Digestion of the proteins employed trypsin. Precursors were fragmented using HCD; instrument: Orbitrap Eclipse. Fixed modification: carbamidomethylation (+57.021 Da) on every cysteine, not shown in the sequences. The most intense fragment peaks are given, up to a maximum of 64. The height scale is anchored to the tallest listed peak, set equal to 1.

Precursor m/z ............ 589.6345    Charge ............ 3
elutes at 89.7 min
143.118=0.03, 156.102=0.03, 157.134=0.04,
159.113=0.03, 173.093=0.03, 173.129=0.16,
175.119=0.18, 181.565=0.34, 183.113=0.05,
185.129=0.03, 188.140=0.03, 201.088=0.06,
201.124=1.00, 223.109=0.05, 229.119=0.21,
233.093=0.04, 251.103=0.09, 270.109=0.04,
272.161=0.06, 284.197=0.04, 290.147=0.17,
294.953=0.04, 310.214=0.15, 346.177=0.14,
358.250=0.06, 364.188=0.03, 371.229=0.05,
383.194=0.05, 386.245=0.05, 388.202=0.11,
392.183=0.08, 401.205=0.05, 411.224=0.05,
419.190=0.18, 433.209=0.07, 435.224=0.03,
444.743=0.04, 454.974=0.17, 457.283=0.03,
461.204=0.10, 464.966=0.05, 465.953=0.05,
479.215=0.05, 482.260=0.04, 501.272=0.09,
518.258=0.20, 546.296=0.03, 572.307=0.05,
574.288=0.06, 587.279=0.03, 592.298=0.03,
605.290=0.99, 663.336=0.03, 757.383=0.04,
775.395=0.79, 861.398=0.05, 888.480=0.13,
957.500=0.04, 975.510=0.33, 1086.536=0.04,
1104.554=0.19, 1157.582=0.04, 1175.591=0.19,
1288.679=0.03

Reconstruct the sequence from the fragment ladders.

With m/z 589.6345 and charge 3+, the precursor has a neutral mass of 1765.882 Da.

Beginning at water plus a proton (19.018), read the y ions from the C-terminus:
y1 175.119: +156.101 = R
y2 290.147: +115.028 = D
y3 419.190: +129.043 = E
y4 518.258: +99.068 = V
y5 605.290: +87.032 = S
y(n) 775.395: +170.105 = tentatively A + V, or G + L/I, order unknown
y(n) 888.480: +113.085 = L/I
y(n) 975.510: +87.030 = S
y(n) 1104.554: +129.044 = E
y(n) 1175.591: +71.037 = A
y(n) 1288.679: +113.088 = L/I
The gap from the last y ion to the whole peptide (MH+) is 478.21, which corresponds to a gap that this step does not resolve

b series, reading in from the N-terminus, initial value a proton (1.007):
b2 229.119: +228.112 = tentatively D + L/I, or E + V, or M + P, order unknown
b3 392.183: +163.064 = Y
b4 479.215: +87.032 = S
b5 592.298: +113.083 = L/I
b6 663.336: +71.038 = A

These singly charged ions give only part of the sequence: [gap 228.112]YSLAESL[gap 170.105]SVEDR. Each L may be isoleucine.

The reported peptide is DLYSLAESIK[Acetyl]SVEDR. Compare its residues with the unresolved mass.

228.112: DL, 228.111 by calculation
170.105: K[Acetyl], 170.106 by calculation
The whole peptide comes to 1765.873 Da, against 1765.882 measured.

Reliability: high, 99%
Explained peaks:
m/z 175.119: y1
m/z 290.147: y2
m/z 419.190: y3
m/z 518.258: y4
m/z 605.290: y5
m/z 775.395: y6
m/z 388.202: y6++
m/z 888.480: y7
m/z 444.743: y7++
m/z 975.510: y8
m/z 1104.554: y9
m/z 1175.591: y10
m/z 1288.679: y11
m/z 229.119: b2
m/z 392.183: b3
m/z 479.215: b4
m/z 592.298: b5
m/z 663.336: b6
m/z 587.279: y5-H2O
m/z 757.383: y6-H2O
m/z 957.500: y8-H2O
m/z 1086.536: y9-H2O
m/z 1157.582: y10-H2O
m/z 461.204: b4-H2O
m/z 574.288: b5-H2O
m/z 861.398: b8-H2O
m/z 201.124: a2
m/z 364.188: a3
m/z 157.134: internal-LA-CO
m/z 173.093: internal-AE-CO
m/z 185.129: internal-LA
m/z 201.088: internal-AE
m/z 223.109: internal-YS-CO
m/z 233.093: internal-YS-H2O
m/z 251.103: internal-YS
m/z 272.161: internal-SLA
m/z 284.197: internal-IK[Acetyl]
m/z 371.229: internal-SIK[Acetyl]
m/z 401.205: internal-SLAE
m/z 435.224: internal-YSLA
m/z 143.118: immonium K(ac)